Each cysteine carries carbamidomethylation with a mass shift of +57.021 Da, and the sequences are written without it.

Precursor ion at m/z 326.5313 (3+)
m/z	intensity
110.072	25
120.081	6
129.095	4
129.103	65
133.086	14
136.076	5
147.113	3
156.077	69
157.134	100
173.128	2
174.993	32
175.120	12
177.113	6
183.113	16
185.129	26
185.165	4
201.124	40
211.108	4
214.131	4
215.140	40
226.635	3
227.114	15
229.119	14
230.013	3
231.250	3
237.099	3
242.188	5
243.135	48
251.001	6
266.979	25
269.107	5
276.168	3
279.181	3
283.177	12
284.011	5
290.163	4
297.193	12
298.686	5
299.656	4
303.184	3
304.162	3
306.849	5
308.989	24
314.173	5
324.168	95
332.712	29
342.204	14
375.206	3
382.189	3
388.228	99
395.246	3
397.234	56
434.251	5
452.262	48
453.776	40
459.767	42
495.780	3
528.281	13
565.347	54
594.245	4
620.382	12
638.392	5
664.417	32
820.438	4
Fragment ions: 110.072: imm(H), 156.077: y1, 157.134: a2, 185.129: b2, 201.124: EV-28 internal, 211.108: EV-18 internal, 215.140: LE-28 internal, 226.635: y4^2+, 227.114: y2, 229.119: EV internal, 242.188: IK internal, 243.135: LE internal, 283.177: y5^2+, 297.193: KPA internal, 314.173: b3, 324.168: y3, 332.712: y6^2+, 342.204: LEV internal, 388.228: y7-18^2+, 397.234: y7^2+, 434.251: y4-18, 452.262: y4, 453.776: y8^2+, 565.347: y5, 664.417: y6
Peptide: ALEVIKPAH
Assignment confidence: 99%
PTMs: none
Elemental formula: C45H76N12O12
Monoisotopic mass: 976.5706 Da
Mass error: +1.5 ppm
Share of listed intensity explained: 71%
Species: Homo sapiens

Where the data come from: Organism of origin: Homo sapiens. Fragmentation used: HCD.